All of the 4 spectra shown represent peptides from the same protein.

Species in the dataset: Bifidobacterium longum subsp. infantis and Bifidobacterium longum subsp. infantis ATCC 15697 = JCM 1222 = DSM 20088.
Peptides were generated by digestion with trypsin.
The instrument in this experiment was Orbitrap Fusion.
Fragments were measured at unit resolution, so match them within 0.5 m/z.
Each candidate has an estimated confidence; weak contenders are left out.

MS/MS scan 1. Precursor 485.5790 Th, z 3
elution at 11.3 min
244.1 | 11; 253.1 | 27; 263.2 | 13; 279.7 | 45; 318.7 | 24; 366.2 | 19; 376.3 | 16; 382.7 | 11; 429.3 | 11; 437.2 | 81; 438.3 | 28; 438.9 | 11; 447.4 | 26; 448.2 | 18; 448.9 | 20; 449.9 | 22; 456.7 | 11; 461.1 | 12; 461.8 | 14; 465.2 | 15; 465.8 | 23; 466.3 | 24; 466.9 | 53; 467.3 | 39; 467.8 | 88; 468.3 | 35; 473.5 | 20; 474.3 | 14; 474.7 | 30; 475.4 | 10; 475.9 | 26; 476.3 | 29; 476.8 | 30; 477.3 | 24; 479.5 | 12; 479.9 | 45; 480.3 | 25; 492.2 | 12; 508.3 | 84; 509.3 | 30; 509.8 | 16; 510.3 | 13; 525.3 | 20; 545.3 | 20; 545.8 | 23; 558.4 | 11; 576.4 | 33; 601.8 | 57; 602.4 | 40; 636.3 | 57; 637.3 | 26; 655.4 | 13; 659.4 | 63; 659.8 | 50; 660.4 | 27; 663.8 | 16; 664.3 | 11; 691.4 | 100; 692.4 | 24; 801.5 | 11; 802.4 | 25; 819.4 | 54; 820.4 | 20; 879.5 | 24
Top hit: HDIAAQQDEATKK
Confidence in the match: 99%
Peaks accounted for: 253.1 -> b2 | 318.7 -> b6^2 | 366.2 -> b3 | 376.3 -> y3 | 382.7 -> b7^2 | 429.3 -> y4-H2O | 437.2 -> b4 | 438.3 -> b4 isotope | 447.4 -> y4 | 474.7 -> y8^2 | 479.9 -> p-H2O^3 | 508.3 -> b5 | 509.3 -> b5 isotope | 509.8 -> y9^2 | 545.3 -> y10^2 | 576.4 -> y5 | 601.8 -> y11^2 | 636.3 -> b6 | 637.3 -> b6 isotope | 659.4 -> y12^2 | 691.4 -> y6 | 692.4 -> y6 isotope | 819.4 -> y7 | 820.4 -> y7 isotope | 879.5 -> b8

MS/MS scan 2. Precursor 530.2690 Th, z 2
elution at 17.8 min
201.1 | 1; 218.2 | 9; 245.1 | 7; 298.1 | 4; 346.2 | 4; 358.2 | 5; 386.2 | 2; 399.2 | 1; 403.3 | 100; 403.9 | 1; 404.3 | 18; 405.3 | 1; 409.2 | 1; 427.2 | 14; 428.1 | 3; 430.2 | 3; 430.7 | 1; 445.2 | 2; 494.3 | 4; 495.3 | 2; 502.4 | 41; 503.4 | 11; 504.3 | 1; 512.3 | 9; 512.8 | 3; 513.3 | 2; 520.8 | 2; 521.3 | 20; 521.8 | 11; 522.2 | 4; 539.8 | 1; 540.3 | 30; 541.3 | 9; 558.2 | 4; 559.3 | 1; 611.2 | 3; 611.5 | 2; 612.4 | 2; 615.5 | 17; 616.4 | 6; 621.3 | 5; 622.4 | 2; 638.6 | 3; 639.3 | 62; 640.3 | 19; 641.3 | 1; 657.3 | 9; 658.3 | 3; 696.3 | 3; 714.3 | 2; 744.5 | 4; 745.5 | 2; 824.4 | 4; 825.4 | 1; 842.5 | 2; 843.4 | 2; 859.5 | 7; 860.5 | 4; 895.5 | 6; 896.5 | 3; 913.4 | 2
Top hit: EADELVGQAK
Confidence in the match: 99%
Peaks accounted for: 218.2 -> y2 | 298.1 -> b3-H2O | 346.2 -> y3 | 403.3 -> y4 | 427.2 -> b4-H2O | 428.1 -> b4-H2O isotope | 502.4 -> y5 | 503.4 -> y5 isotope | 521.3 -> p-H2O^2 | 540.3 -> b5-H2O | 541.3 -> b5-H2O isotope | 558.2 -> b5 | 559.3 -> b5 isotope | 615.5 -> y6 | 616.4 -> y6 isotope | 639.3 -> b6-H2O | 640.3 -> b6-H2O isotope | 657.3 -> b6 | 658.3 -> b6 isotope | 696.3 -> b7-H2O | 714.3 -> b7 | 744.5 -> y7 | 745.5 -> y7 isotope | 824.4 -> b8-H2O | 859.5 -> y8 | 860.5 -> y8 isotope | 895.5 -> b9-H2O | 913.4 -> b9

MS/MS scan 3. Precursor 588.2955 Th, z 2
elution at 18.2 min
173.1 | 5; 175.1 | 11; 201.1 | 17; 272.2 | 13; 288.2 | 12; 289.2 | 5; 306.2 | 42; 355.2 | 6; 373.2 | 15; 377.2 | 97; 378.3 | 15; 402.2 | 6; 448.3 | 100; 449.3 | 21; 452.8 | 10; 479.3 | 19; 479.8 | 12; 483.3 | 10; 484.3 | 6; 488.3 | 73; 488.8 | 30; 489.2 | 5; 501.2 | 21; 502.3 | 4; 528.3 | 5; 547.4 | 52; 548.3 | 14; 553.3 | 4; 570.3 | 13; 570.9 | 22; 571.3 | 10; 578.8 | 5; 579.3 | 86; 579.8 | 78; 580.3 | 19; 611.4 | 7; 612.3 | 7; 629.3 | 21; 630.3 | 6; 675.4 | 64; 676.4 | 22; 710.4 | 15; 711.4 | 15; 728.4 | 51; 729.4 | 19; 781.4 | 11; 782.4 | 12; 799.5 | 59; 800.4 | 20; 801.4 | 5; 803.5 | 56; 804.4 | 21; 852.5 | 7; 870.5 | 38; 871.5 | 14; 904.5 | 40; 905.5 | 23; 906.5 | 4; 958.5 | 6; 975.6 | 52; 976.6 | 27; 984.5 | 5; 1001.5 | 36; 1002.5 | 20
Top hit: AEATQQVAAMR
Confidence in the match: 99%
Peaks accounted for: 173.1 -> a2 | 175.1 -> y1 | 201.1 -> b2 | 272.2 -> b3 | 288.2 -> y2-H2O | 306.2 -> y2 | 355.2 -> b4-H2O | 373.2 -> b4 | 377.2 -> y3 | 378.3 -> y3 isotope | 402.2 -> y7^2 | 448.3 -> y4 | 449.3 -> y4 isotope | 452.8 -> y8^2 | 483.3 -> b5-H2O | 488.3 -> y9^2 | 501.2 -> b5 | 502.3 -> b5 isotope | 547.4 -> y5 | 548.3 -> y5 isotope | 579.3 -> p-H2O^2 | 611.4 -> b6-H2O | 629.3 -> b6 | 630.3 -> b6 isotope | 675.4 -> y6 | 676.4 -> y6 isotope | 710.4 -> b7-H2O | 711.4 -> b7-NH3 | 728.4 -> b7 | 729.4 -> b7 isotope | 781.4 -> b8-H2O | 782.4 -> b8-NH3 | 799.5 -> b8 | 800.4 -> b8 isotope | 803.5 -> y7 | 804.4 -> y7 isotope | 852.5 -> b9-H2O | 870.5 -> b9 | 871.5 -> b9 isotope | 904.5 -> y8 | 905.5 -> y8 isotope | 958.5 -> y9-NH3 | 975.6 -> y9 | 976.6 -> y9 isotope | 984.5 -> b10-NH3 | 1001.5 -> b10 | 1002.5 -> b10 isotope

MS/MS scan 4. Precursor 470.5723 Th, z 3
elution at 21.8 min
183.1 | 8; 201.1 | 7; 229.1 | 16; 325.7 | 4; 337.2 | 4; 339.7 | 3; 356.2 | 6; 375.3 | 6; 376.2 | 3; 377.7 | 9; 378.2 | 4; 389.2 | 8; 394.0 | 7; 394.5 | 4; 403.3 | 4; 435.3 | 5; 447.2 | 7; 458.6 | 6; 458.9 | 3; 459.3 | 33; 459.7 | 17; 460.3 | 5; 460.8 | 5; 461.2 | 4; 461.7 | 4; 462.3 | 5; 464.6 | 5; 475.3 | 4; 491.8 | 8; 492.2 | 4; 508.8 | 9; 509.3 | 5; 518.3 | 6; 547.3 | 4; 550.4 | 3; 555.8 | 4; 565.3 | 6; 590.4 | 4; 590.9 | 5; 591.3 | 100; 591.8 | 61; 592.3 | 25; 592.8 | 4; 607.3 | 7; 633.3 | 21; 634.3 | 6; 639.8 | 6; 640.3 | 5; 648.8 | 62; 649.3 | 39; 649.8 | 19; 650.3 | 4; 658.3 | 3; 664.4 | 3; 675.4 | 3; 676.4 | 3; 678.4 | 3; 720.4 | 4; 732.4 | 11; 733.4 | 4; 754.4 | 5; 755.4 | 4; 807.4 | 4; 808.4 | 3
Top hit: LDAQHIVDDANAK
Confidence in the match: 99%
Peaks accounted for: 229.1 -> b2 | 403.3 -> y4 | 518.3 -> y5 | 565.3 -> b5 | 591.3 -> y11^2 | 633.3 -> y6 | 634.3 -> y6 isotope | 648.8 -> y12^2 | 678.4 -> b6 | 732.4 -> y7 | 733.4 -> y7 isotope

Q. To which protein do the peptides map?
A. Cell division protein (Blon_0355, B7GMX3, Bifidobacterium longum).

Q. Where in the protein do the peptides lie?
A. LDAQHIVDDANAK (118-130), AEATQQVAAMR (202-212), HDIAAQQDEATKK (297-309), EADELVGQAK (327-336).

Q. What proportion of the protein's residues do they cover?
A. Covered: 47 of 519 residues = 9%.